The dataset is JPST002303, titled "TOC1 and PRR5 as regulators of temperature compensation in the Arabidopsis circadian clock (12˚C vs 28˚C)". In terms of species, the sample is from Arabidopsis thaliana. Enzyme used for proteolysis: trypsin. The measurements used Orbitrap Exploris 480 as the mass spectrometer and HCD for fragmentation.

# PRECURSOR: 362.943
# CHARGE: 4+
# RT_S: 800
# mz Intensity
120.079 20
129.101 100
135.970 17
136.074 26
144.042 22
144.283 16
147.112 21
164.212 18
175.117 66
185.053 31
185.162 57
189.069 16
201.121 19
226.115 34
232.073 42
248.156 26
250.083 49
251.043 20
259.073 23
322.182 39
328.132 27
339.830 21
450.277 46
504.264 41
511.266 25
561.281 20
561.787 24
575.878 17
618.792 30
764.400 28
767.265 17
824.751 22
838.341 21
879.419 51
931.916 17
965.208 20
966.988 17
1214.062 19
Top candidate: VIDNKDNAEKFR, 99%
Modified residues: none
Calculated monoisotopic mass: 1447.7419 Da
Explained intensity: 37%
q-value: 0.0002
Order taken from the database: V1-I2, N7-E9
Peak annotations: {"y(1)": 175.117, "a(2)": 185.162, "y(7)": 879.419, "y(3)": 450.277, "y(8)(2+)": 504.264, "y(2)": 322.182, "y(10)(2+)": 618.792, "y(6)": 764.400, "y(9)(2+) isotope": 561.787, "y(9)(2+)": 561.281, "imm(F)": 120.079}